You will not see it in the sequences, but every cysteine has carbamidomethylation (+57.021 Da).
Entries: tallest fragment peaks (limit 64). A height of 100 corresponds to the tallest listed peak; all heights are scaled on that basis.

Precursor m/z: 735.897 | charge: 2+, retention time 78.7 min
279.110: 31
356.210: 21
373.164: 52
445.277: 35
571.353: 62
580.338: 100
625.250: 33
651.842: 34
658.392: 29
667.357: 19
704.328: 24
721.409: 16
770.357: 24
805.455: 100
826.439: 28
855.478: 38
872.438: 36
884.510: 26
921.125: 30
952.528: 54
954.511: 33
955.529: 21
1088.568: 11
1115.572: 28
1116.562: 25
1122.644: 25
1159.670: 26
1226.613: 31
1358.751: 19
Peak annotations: 571.353 y5, 658.392 y6, 805.455 y7, 952.528 y8, 1115.572 y9, 1226.613 y10-H2O
Candidate: ILEYFFSPVSIR
Confidence: fairly high
Modified residues: none | Share of listed intensity explained: 30% | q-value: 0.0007 | From protein: Protein involved in gliding motility RemC (SAMN05444388_103199, A0A1M5KSX6) | Taxon: Flavobacterium johnsoniae | Observed mass: 1469.779 Da

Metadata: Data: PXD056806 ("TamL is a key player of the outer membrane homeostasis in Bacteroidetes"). Sample organism: Flavobacterium johnsoniae. The sample: medium: CYE medium. Proteins were digested with trypsin. Acquisition instrument: timsTOF Pro.